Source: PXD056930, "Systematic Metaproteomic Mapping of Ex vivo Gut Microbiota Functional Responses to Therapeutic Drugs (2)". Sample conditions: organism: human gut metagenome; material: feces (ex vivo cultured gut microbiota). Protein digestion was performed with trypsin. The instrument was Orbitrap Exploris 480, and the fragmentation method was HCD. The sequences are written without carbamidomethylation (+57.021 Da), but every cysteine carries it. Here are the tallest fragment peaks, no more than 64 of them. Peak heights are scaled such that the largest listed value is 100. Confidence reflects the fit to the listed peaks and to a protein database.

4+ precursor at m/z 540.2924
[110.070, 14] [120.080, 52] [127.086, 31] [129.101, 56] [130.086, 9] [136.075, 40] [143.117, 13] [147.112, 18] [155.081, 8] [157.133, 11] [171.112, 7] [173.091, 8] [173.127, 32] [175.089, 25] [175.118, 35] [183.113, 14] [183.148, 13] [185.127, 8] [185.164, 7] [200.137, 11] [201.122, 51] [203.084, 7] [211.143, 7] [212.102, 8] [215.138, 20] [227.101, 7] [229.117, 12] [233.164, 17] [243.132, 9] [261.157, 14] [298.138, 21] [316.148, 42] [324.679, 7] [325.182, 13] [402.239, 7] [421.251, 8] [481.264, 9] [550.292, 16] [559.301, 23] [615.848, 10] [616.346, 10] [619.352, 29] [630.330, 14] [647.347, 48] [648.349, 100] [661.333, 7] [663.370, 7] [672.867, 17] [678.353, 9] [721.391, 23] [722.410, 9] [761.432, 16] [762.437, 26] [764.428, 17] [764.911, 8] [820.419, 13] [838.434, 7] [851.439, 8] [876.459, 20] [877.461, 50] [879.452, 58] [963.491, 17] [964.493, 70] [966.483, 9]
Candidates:
1. AKIDMASPNINLRDPAIYR: highly likely
Modified residues: none | Elemental formula: C94H156N28O28S | Monoisotopic mass: 2157.1365 Da | Error: +1.9 ppm | Bonds covered: 8 of 18 | Order taken from the database: A1-K2, I3-A6, N11-D14, P15-Y18
Explained peaks: Imm-Y = 136.08, y1 = 175.12, b2-NH3 = 183.11, b2 = 200.14, y12³⁺ = 481.26, y9-H2O²⁺ = 550.29, y9²⁺ = 559.30, y10²⁺ = 615.85, y10²⁺ M+1 = 616.35, y5 = 619.35, b6 = 630.33, y11²⁺ = 672.87, y12²⁺ = 721.39, y13²⁺ = 764.91